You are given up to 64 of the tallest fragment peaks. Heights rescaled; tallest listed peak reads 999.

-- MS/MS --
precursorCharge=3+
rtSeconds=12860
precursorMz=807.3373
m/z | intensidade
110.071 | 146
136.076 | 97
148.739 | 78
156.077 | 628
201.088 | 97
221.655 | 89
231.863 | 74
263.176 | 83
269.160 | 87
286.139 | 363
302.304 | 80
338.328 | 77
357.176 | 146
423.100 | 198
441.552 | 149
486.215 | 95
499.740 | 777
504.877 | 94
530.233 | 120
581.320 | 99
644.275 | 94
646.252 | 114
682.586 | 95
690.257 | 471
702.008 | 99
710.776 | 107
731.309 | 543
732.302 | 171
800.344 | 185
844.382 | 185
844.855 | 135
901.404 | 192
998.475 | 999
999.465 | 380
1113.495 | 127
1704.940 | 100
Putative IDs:
#1 GDIAEC[Carbamidomethyl]SPAVC[Carbamidomethyl]M[Oxidation]DPGLSNC[Carbamidomethyl]TIH (0.99)
Elemental formula: C96H154N28O37S4; Explained intensity: 72%; Cleavages seen: 14 of 21; Neutral mass: 2418.990 Da; Residues whose order the peaks leave open: G1-I3, S7-V10, C11-M12, C19-T20
Peak identities: 998.475 -> y9, 499.740 -> y9(2+), 156.077 -> y1, 731.309 -> y6, 690.257 -> int. PAVC[Carbamidomethyl]M[Oxidation]D, 286.139 -> b3, 423.100 -> int. C[Carbamidomethyl]M[Oxidation]D, 901.404 -> y8, 844.382 -> y7, 110.071 -> imm. H, 357.176 -> b4, 1113.495 -> y10, 530.233 -> y4, 646.252 -> b6, 710.776 -> y12(2+), 201.088 -> int. AE, 486.215 -> b5, 644.275 -> y5, 269.160 -> y2

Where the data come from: The biological source of the sample is Homo sapiens. Fragmentation method: HCD.